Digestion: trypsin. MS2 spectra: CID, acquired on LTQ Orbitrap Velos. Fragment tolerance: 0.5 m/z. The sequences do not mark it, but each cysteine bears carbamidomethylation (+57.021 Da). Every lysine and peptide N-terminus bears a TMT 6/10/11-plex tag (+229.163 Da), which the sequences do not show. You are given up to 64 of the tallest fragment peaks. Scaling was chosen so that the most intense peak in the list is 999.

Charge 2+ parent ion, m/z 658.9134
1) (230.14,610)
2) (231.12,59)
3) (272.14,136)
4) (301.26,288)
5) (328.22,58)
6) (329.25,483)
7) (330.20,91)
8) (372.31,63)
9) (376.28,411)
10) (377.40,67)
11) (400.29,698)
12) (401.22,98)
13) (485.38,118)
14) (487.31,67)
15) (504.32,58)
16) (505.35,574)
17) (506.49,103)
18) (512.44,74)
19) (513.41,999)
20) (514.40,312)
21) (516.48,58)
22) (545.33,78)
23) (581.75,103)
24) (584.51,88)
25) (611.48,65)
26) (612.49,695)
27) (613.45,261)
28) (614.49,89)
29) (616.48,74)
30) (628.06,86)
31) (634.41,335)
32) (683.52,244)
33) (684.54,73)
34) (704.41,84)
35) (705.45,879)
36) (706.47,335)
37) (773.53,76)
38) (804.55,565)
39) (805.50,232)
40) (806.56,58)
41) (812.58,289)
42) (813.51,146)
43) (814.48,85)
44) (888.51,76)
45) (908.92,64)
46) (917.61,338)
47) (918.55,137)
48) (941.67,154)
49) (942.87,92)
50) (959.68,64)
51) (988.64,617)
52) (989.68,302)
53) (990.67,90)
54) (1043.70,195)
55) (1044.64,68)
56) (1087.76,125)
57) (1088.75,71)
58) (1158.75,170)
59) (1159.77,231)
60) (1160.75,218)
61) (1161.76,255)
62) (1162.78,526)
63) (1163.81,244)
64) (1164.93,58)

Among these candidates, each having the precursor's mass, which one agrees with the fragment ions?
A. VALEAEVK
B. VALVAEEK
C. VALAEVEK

The answer is B.

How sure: confident
Assignments:
ion	m/z
a1	301.26
b1	329.25
a2	372.31
y1	376.28
y1 isotope	377.40
b2	400.29
b2 isotope	401.22
a3	485.38
y2-H2O	487.31
y2	505.35
y2 isotope	506.49
b3	513.41
b3 isotope	514.40
a4	584.51
b4	612.49
b4 isotope	613.45
y3-H2O	616.48
y3	634.41
b5	683.52
b5 isotope	684.54
y4	705.45
y4 isotope	706.47
y5	804.55
y5 isotope	805.50
b6	812.58
b6 isotope	813.51
y6	917.61
y6 isotope	918.55
b7	941.67
b7 isotope	942.87
y7	988.64
y7 isotope	989.68